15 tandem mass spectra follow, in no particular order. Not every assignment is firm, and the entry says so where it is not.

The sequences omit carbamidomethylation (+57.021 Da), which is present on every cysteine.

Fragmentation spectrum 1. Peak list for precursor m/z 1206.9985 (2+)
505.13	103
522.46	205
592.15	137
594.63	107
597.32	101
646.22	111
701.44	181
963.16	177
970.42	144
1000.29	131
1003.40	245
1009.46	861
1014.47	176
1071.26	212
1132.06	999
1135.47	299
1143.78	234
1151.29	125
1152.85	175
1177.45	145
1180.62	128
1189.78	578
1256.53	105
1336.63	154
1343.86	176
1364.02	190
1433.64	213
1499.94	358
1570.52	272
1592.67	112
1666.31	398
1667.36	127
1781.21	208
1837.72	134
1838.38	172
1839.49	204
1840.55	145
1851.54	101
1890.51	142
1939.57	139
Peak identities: {"y(5)": 505.13, "b(12)": 1336.63}
Proposed sequence: DNLTLW[Trp->Kynurenin]TSDTQGDEAEAGEGGEN (very low, 35%)
Measured neutral mass: 2411.982 Da

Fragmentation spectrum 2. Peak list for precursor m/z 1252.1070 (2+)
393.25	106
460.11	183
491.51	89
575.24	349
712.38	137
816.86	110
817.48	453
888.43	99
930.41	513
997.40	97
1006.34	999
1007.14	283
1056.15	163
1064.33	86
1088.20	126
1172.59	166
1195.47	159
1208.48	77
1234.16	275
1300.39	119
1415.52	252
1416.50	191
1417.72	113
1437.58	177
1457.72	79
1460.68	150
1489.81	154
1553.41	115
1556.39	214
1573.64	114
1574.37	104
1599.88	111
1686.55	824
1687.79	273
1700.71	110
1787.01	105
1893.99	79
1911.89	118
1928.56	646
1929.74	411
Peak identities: {"y(4)": 460.11, "y(5)": 575.24, "y(8)": 930.41, "y(10)": 1172.59, "y(11)": 1300.39, "y(12)": 1415.52, "y(14)": 1599.88, "y(18)++": 1006.34, "y(19)++": 1056.15, "b(3)": 393.25, "b(10)": 1088.20, "b(13)": 1460.68, "b(14)": 1573.64, "b(17)": 1928.56, "y(18)-H2O++": 997.40, "b(17)-NH3": 1911.89, "y(7) or b(7)": 817.48, "y(15) or b(15)": 1686.55, "y(12) iso1": 1416.50, "b(17) iso1": 1929.74}
Proposed sequence: DNYVPEVSALDQEIIE[Methyl]VDPDTK (fairly high, 85%)
Precursor mass error: -0.8 ppm | Backbone bonds with an ion: 10 of 21 | Protein: Small ribosomal subunit protein eS17 (RPS17, P08708) | Residues: 82-103 | Measured neutral mass: 2502.199 Da

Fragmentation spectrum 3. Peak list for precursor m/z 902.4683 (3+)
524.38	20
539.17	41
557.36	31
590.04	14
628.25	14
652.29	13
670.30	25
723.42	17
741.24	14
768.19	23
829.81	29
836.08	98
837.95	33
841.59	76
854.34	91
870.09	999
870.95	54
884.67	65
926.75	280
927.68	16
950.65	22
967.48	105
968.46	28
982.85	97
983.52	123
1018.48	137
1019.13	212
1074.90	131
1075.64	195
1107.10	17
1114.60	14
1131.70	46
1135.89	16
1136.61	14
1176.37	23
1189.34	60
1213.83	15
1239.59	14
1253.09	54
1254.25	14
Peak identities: {"y(13)++": 768.19, "y(14)++": 841.59, "y(15)++": 870.09, "y(16)++": 926.75, "y(17)++": 982.85, "y(18)++": 1018.48, "y(19)++": 1074.90, "y(20)++": 1131.70, "y(21)++": 1189.34, "y(22)++": 1253.09, "y(22)+++": 836.08, "b(6)": 670.30, "b(8)": 854.34, "b(9)": 967.48, "b(5)-H2O": 539.17, "b(9) iso1": 968.46}
Proposed sequence: SLQDIIAILGM[Oxidation]DELSEE[Methyl]DKLTVSR (very low, 10%); or SLQDIIAILGM[Oxidation]DELSE[Methyl]EDKLTVSR (very low, 10%)
Same sequence; the site is what is uncertain.
Measured neutral mass: 2704.383 Da

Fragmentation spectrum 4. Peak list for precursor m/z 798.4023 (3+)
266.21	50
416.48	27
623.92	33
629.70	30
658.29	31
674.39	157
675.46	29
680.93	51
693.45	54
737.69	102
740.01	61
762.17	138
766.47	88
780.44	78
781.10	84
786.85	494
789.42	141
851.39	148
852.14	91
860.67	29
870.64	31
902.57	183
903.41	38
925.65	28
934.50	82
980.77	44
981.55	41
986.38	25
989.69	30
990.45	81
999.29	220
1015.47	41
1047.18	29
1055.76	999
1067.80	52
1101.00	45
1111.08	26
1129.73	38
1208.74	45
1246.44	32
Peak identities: {"y(5)": 674.39, "y(6)": 789.42, "y(7)": 902.57, "y(8)": 1015.47, "y(9)": 1129.73, "y(10)++": 629.70, "y(11)++": 693.45, "y(12)++": 762.17, "y(15)++": 934.50, "y(16)++": 999.29, "y(17)++": 1055.76, "b(14)++": 860.67, "b(16)++": 989.69, "b(2)-H2O": 266.21, "b(10)-H2O++": 623.92, "b(11)-H2O++": 680.93, "b(12)-H2O++": 737.69, "b(14)-H2O++": 851.39, "y(5) iso1": 675.46, "y(7) iso1": 903.41}
Proposed sequence: [Acetyl]-LQLEETDHQKNLLDEELQR (medium, 80%)
Measured neutral mass: 2392.185 Da

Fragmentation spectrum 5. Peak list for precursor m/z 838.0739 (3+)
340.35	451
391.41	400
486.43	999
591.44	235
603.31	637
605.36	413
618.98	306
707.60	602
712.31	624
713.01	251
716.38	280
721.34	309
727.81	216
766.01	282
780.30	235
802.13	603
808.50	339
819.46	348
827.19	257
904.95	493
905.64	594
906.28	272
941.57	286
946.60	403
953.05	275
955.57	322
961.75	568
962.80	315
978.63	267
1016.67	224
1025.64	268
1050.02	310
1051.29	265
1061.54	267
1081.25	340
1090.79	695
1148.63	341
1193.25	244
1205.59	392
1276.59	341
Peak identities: {"y(3)": 391.41, "y(5)": 603.31, "y(6)": 716.38, "y(10)": 1205.59, "y(11)": 1276.59, "y(12)++": 707.60, "y(15)++": 904.95, "y(16)++": 961.75, "y(17)++": 1025.64, "b(5)": 591.44, "b(10)++": 618.98, "b(12)++": 712.31, "b(16)++": 955.57, "b(18)++": 1061.54, "y(17)-H2O++": 1016.67, "b(16)-H2O++": 946.60}
Proposed sequence: AFDEKLFTFHADICTLPDTE[Methyl]K (medium, 80%)
Measured neutral mass: 2511.200 Da

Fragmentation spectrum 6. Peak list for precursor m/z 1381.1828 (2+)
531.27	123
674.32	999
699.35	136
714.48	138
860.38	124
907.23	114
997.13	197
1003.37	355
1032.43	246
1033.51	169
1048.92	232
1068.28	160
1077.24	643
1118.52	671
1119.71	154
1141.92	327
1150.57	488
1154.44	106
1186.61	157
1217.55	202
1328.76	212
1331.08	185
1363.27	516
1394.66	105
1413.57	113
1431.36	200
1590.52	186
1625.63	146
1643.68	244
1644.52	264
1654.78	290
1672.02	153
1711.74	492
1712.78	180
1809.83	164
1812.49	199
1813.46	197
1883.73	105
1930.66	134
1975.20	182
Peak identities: {"y(6)": 674.32, "y(9)": 1003.37, "y(10)": 1118.52, "y(11)": 1217.55, "y(15)": 1654.78, "y(16)": 1711.74, "y(17)++": 907.23, "y(18)": 1883.73, "y(20)++": 1048.92, "y(21)++": 1077.24, "y(22)++": 1150.57, "b(16)": 1643.68, "y(25)-H2O++": 1328.76, "b(8)-H2O": 860.38, "b(10)-H2O": 1032.43, "b(14)-H2O": 1413.57, "b(16)-H2O": 1625.63, "b(10)-H2O iso1": 1033.51, "y(10) iso1": 1119.71, "b(16) iso1": 1644.52, "y(16) iso1": 1712.78}
Proposed sequence: SIW[Trp->Kynurenin]AFGPDATGPNILVDDTLPSEVDK (fairly high, 85%)
Precursor mass error: +0.6 ppm | Backbone bonds with an ion: 11 of 25 | Protein: 116 kDa U5 small nuclear ribonucleoprotein component (EFTUD2, Q15029) | Residues: 731-756 | Measured neutral mass: 2760.351 Da

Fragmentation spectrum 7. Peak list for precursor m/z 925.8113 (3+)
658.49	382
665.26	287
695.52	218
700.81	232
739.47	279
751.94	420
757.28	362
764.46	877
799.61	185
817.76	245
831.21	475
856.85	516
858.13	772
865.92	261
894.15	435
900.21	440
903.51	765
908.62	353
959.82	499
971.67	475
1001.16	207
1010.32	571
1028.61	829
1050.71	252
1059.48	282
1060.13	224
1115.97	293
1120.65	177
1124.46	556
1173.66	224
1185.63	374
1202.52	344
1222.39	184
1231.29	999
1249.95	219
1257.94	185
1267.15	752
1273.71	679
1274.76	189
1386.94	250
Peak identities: {"y(6)": 658.49, "y(7)": 757.28, "y(9)": 971.67, "y(10)": 1028.61, "y(12)": 1202.52, "y(13)": 1273.71, "y(14)": 1386.94, "y(22)++": 1120.65, "y(24)++": 1249.95, "b(5)": 665.26, "b(6)": 764.46, "b(12)++": 695.52, "b(13)++": 751.94, "b(15)++": 831.21, "b(18)++": 959.82, "b(19)++": 1010.32, "b(20)++": 1059.48, "b(21)++": 1124.46, "b(23)++": 1231.29, "y(7)-H2O": 739.47, "b(19)-H2O++": 1001.16, "b(20)-H2O++": 1050.71, "b(23)-H2O++": 1222.39, "b(24)-H2O++": 1257.94, "b(16)-NH3++ or b(16)-H2O++": 865.92, "b(22)++ or b(10)-NH3": 1173.66, "y(13) iso1": 1274.76}
Proposed sequence: [Delta:H(2)C(2)]-NHEEEVKGLQAQIASSGLTVEVDAPK (fairly high, 85%)
Precursor mass error: +1.2 ppm | Backbone bonds with an ion: 15 of 25 | Protein: Keratin, type I cytoskeletal 18 (KRT18, P05783) | Residues: 216-241 | Measured neutral mass: 2774.412 Da

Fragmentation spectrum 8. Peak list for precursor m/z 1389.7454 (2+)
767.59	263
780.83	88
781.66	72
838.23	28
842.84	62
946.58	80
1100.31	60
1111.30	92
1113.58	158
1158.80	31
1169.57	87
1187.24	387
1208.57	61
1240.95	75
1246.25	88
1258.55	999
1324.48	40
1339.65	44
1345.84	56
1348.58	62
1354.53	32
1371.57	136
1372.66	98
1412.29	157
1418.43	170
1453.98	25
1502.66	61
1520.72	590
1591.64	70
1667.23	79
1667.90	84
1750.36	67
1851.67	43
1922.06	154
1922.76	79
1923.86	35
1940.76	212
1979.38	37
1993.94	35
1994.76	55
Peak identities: {"y(9)": 767.59, "y(10)": 838.23, "y(13)": 1111.30, "y(16)": 1324.48, "y(18)": 1520.72, "y(19)": 1591.64, "b(9)": 946.58, "b(12)": 1187.24, "b(13)": 1258.55, "b(18)": 1667.90, "b(21)": 1940.76, "y(18)-H2O": 1502.66, "b(12)-H2O": 1169.57, "b(20)-H2O": 1851.67, "b(21)-H2O": 1922.76, "b(22)-H2O": 1993.94, "b(21)-H2O iso1": 1923.86}
Proposed sequence: [Delta:H(2)C(2)]-AFLADPSAFVAAAPVAAATTAAPAAAAAPAK (very low, 35%)
Measured neutral mass: 2777.476 Da

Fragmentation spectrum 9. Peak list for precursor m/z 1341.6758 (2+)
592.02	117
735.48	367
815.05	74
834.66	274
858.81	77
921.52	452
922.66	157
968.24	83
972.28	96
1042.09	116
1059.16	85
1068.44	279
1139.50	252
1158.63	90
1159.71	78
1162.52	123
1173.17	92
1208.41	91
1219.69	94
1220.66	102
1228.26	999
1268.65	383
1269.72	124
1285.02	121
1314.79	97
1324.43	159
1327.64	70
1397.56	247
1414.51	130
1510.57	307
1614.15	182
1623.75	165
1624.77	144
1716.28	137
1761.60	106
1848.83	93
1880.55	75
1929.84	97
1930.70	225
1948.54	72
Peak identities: {"y(6)": 735.48, "y(7)": 834.66, "y(8)": 921.52, "y(9)": 1068.44, "y(10)": 1139.50, "y(11)": 1268.65, "y(12)": 1397.56, "y(13)": 1510.57, "y(14)": 1623.75, "y(21)++": 1228.26, "y(22)++": 1285.02, "b(9)": 1059.16, "b(12)": 1414.51, "b(15)": 1761.60, "b(16)": 1848.83, "b(17)-H2O": 1929.84, "y(8) iso1": 922.66, "y(11) iso1": 1269.72, "y(14) iso1": 1624.77}
Proposed sequence: NLPQYVSNE[Methyl]LLEEAFSVFGQVER (medium, 80%)
Measured neutral mass: 2681.337 Da

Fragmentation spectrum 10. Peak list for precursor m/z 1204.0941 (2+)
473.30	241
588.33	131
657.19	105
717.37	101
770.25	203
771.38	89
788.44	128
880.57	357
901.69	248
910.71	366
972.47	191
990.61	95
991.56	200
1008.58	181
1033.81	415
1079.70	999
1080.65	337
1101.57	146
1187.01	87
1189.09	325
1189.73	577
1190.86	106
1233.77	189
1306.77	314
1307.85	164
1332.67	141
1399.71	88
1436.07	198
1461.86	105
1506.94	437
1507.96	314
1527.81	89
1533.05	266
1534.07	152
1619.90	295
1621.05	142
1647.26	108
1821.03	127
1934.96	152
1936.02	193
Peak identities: {"y(6)": 717.37, "y(7)": 880.57, "y(8)": 1008.58, "y(9)": 1079.70, "y(11)": 1306.77, "y(12)": 1436.07, "y(13)": 1506.94, "y(14)": 1619.90, "y(18)++": 1033.81, "b(7)": 788.44, "b(9)": 972.47, "b(10)": 1101.57, "b(13)": 1399.71, "b(14)": 1527.81, "y(8)-H2O": 990.61, "y(8)-NH3": 991.56, "b(6)-H2O": 657.19, "b(7)-H2O": 770.25, "b(4) or y(4)": 473.30, "b(5) or y(5)": 588.33, "b(8) or y(16)-H2O++": 901.69, "y(16)++ or b(16)++": 910.71, "b(17) or y(17)": 1934.96, "b(7)-H2O iso1": 771.38, "y(9) iso1": 1080.65, "y(11) iso1": 1307.85, "y(13) iso1": 1507.96, "y(14) iso1": 1621.05}
Proposed sequence: [Delta:H(2)C(2)]-SLDMDSIIAEVKAQYEDIANR (medium, 80%)
Measured neutral mass: 2406.174 Da

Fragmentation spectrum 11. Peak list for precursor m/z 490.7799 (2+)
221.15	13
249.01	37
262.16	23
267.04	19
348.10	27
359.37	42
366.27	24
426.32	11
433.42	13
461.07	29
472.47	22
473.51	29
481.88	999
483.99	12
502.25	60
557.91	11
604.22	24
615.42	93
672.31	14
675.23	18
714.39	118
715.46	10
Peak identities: {"y(3)": 359.37, "y(4)": 502.25, "y(5)": 615.42, "y(6)": 714.39, "b(3)": 366.27, "b(2)-H2O": 249.01, "b(3)-H2O": 348.10, "b(4)-H2O": 461.07, "b(5)-H2O": 604.22, "prec-H2O++": 481.88, "y(6) iso1": 715.46}
Proposed sequence: EHVIE[Methyl]ALR (medium, 70%); or EHVLQINK (very low, 20%)
More than one peptide fits the precursor and some of the fragments.
Measured neutral mass: 979.545 Da

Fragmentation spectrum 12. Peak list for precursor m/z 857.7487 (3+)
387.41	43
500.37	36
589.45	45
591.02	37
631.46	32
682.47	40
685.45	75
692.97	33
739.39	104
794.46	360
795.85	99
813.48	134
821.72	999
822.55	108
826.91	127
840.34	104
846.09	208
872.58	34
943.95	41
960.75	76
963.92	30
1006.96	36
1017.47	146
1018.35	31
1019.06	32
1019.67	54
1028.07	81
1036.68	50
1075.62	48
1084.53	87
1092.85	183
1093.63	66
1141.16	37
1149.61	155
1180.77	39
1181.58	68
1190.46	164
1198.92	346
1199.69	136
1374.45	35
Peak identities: {"y(3)": 387.41, "y(4)": 500.37, "y(6)": 685.45, "y(7)": 813.48, "y(8)": 960.75, "y(9)": 1017.47, "y(10)": 1180.77, "y(10)++": 591.02, "b(15)++": 943.95, "b(17)++": 1036.68, "b(18)++": 1092.85, "b(19)++": 1149.61, "b(20)++": 1198.92, "b(20)-H2O++ or b(20)-NH3++": 1190.46, "y(9) iso1": 1018.35}
Proposed sequence: [Acetyl]-QNCDQFEKLGEYGFQNALIVR (medium, 70%)
Measured neutral mass: 2570.224 Da

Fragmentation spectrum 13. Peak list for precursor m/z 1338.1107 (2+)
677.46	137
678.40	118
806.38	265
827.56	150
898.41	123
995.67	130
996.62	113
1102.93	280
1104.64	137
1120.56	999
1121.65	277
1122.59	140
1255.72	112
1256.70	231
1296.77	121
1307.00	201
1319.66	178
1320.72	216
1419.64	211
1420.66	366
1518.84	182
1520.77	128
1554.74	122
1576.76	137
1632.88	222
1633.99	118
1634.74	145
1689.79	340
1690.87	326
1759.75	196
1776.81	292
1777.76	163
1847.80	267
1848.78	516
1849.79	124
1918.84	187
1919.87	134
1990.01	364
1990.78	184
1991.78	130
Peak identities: {"y(5)": 677.46, "y(6)": 806.38, "y(9)": 1120.56, "y(12)": 1419.64, "y(13)": 1518.84, "y(15)": 1632.88, "y(16)": 1689.79, "y(17)": 1776.81, "y(18)": 1847.80, "y(19)": 1918.84, "y(20)": 1990.01, "y(20)++": 995.67, "b(12)": 827.56, "b(13)": 898.41, "b(18)": 1255.72, "b(21)": 1554.74, "y(17)-NH3": 1759.75, "y(9) iso1": 1121.65, "y(15) iso1": 1633.99, "y(16) iso1": 1690.87, "y(17) iso1": 1777.76, "y(19) iso1": 1919.87}
Proposed sequence: GGGSAAAAAAAAASGGGVSPDNSIEHSDYR as its M+1 isotope (fairly high, 90%)
Backbone bonds with an ion: 11 of 29 | Protein: Pre-B-cell leukemia transcription factor 2 (PBX2, P40425) | Residues: 133-162 | Measured neutral mass: 2674.207 Da (M+1 peak)

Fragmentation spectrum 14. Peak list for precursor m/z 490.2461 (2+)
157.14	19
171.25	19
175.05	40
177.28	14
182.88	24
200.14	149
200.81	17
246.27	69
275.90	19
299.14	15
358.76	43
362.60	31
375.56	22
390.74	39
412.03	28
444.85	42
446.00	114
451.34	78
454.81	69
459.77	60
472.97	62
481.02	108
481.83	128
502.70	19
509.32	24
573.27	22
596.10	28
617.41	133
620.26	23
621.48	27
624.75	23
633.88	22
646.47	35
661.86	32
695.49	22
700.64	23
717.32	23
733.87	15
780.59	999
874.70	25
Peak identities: {"y(1)": 175.05, "y(2)": 246.27, "y(5)": 617.41, "y(6)": 780.59, "y(6)++": 390.74, "y(7)++": 454.81, "b(2)": 200.14, "b(5)": 621.48, "y(1)-H2O": 157.14, "y(7)-H2O++": 446.00, "b(6)-NH3": 717.32, "prec-H2O++": 481.02}
Proposed sequence: AQYDE[Methyl]LAR (medium, 80%); or AQYEEIAR (very low, 5%); or AQYD[Methyl]ELAR (very low, 5%)
Protein: Keratin, type I cytoskeletal 18 (KRT18, P05783) | Residues: 254-261 | Measured neutral mass: 978.478 Da

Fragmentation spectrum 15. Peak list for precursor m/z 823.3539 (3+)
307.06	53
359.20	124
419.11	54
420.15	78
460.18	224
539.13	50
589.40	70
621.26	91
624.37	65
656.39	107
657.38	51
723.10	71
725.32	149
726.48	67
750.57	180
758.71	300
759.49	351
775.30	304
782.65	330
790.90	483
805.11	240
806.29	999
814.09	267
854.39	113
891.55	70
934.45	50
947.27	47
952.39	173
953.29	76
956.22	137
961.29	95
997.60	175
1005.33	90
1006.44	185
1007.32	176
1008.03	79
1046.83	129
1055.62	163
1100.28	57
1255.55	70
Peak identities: {"y(3)": 359.20, "y(4)": 460.18, "y(5)": 589.40, "y(8)": 961.29, "y(13)++": 758.71, "b(9)": 952.39, "b(18)++": 1005.33, "b(19)++": 1055.62, "b(8)-H2O": 806.29, "b(9)-H3PO4": 854.39, "b(9)-H2O": 934.45, "b(17)-H3PO4++": 891.55, "b(18)-H3PO4++": 956.22, "b(19)-H3PO4++": 1006.44, "b(19)-H2O++ or b(19)-NH3++": 1046.83, "prec-H3PO4+++": 790.90, "b(9) iso1": 953.29}
Proposed sequence: AAKLS[Phospho]EGSQPAEEEEDQETPSR (low, 60%); or AAKLSEGS[Phospho]QPAEEEEDQETPSR (very low, 25%)
Same sequence; the site is what is uncertain.
Protein: Apoptotic chromatin condensation inducer in the nucleus (ACIN1, Q9UKV3) | Residues: 236-257 | Measured neutral mass: 2467.040 Da

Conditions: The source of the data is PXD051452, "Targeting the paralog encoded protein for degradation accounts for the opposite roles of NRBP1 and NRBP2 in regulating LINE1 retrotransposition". The sample was sourced from Homo sapiens. The digestion used trypsin. Fragment m/z values are accurate only to about 0.5.